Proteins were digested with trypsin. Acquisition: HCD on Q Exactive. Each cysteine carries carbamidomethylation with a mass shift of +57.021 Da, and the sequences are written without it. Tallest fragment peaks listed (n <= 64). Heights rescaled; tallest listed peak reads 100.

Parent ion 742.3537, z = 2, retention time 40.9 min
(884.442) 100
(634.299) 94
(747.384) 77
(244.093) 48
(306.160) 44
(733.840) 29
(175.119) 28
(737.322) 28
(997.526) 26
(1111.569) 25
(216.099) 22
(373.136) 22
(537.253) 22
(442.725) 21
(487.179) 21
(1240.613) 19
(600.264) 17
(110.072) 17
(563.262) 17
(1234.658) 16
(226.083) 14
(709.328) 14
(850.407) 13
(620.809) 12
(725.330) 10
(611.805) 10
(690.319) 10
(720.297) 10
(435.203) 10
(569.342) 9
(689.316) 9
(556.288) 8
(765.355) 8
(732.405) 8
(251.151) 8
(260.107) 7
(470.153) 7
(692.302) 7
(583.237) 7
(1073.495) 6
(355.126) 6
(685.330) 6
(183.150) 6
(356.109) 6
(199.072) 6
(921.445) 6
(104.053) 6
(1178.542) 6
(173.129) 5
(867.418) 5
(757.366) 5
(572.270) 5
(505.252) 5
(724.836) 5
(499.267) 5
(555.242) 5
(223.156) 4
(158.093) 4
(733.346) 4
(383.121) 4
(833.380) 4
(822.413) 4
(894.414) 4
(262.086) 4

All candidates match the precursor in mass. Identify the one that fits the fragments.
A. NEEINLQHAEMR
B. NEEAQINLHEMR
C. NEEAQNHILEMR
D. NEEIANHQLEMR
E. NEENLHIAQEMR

(E)
Matched ions (b and y): 14 for A, 12 for B, 11 for C, 11 for D and 23 for E.

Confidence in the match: 0.99
Fragment assignments: 175.119 = y(1), 306.160 = y(2), 435.203 = y(3), 563.262 = y(4), 634.299 = y(5), 747.384 = y(6), 884.442 = y(7), 442.725 = y(7)(2+), 997.526 = y(8), 499.267 = y(8)(2+), 1111.569 = y(9), 556.288 = y(9)(2+), 1240.613 = y(10), 620.809 = y(10)(2+), 685.330 = y(11)(2+), 244.093 = b(2), 373.136 = b(3), 487.179 = b(4), 600.264 = b(5), 737.322 = b(6), 850.407 = b(7), 921.445 = b(8), 1178.542 = b(10), 158.093 = y(1)-NH3, 867.418 = y(7)-NH3, 611.805 = y(10)-H2O(2+), 226.083 = b(2)-H2O, 355.126 = b(3)-H2O, 356.109 = b(3)-NH3, 470.153 = b(4)-NH3, 583.237 = b(5)-NH3, 720.297 = b(6)-NH3, 833.380 = b(7)-NH3, 216.099 = a(2), 572.270 = a(5), 709.328 = a(6), 822.413 = a(7), 733.346 = precursor-H2O(2+), 733.840 = precursor-NH3(2+), 223.156 = int(LH-CO), 251.151 = int(LH), 104.053 = M immonium, 110.072 = H immonium